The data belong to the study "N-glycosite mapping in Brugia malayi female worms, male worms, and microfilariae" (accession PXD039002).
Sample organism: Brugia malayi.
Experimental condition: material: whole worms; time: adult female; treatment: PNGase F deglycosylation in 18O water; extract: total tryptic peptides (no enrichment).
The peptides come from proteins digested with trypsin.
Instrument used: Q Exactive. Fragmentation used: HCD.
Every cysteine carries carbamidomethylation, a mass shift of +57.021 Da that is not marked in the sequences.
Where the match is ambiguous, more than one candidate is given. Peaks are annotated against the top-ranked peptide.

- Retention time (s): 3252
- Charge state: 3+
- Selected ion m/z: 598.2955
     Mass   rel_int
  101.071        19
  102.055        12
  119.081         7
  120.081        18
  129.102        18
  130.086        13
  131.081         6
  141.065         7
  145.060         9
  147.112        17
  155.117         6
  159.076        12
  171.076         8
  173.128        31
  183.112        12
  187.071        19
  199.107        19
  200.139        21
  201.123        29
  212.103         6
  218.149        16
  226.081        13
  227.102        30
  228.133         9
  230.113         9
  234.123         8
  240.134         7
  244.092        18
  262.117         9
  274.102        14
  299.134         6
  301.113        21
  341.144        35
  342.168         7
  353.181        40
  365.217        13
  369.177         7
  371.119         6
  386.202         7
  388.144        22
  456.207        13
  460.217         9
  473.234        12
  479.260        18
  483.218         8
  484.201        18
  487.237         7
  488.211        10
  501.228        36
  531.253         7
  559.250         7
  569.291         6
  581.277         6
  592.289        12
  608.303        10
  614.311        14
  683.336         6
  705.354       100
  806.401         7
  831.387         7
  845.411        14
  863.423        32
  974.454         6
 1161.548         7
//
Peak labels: imm(Q) at 101.071 | imm(E) at 102.055 | imm(F) at 120.081 | y1-H2O at 129.102 | y1-NH3 at 130.086 | int. GT-CO at 131.081 | int. GT-H2O at 141.065 | int. SG at 145.060 | y1 at 147.112 | int. GT at 159.076 | a2 at 173.128 | y3(2+) at 183.112 | int. GE at 187.071 | int. TP at 199.107 | y2-H2O at 200.139 | b2 at 201.123 | int. TQ-H2O at 212.103 | y2 at 218.149 | int. EN-H2O at 226.081 | int. PE at 227.102 | int. NI at 228.133 | int. TQ at 230.113 | int. NF-CO at 234.123 | y4(2+) at 240.134 | int. EN at 244.092 | int. NF at 262.117 | int. SGE at 274.102 | int. GEN at 301.113 | int. PEN at 341.144 | y6(2+) at 353.181 | y3 at 365.217 | b4-H2O at 369.177 | int. SGEN at 388.144 | a5 at 473.234 | y4 at 479.260 | b5-H2O at 483.218 | b5-NH3 at 484.201 | y9-H2O(2+) at 487.237 | int. PENF at 488.211 | b5 at 501.228 | int. PENFA at 559.250 | y11-H2O(2+) at 581.277 | p-H2O(3+) at 592.289 | y5 at 608.303 | b6 at 614.311 | b7-H2O at 683.336 | y6 at 705.354 | y7 at 806.401 | y16-H2O(2+) at 831.387 | y8-H2O at 845.411 | y8 at 863.423 | y9-NH3 at 974.454 | y11-H2O at 1161.548
Candidates, best first:
- ISGENISTQGTPENFAK (prob. 0.99)
Mods: none
Chemical formula: C76H121N21O29
Calculated mass: 1791.8639 Da
Intensity explained: 91%
Backbone bonds with an ion: 11 of 16
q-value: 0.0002
Source protein: Calponin-homology (CH) domain-containing protein (Bma-cpn-3, A0A4E9FIT2)
Stretches of unproven order: I1-S2, G3-N5, S7-Q9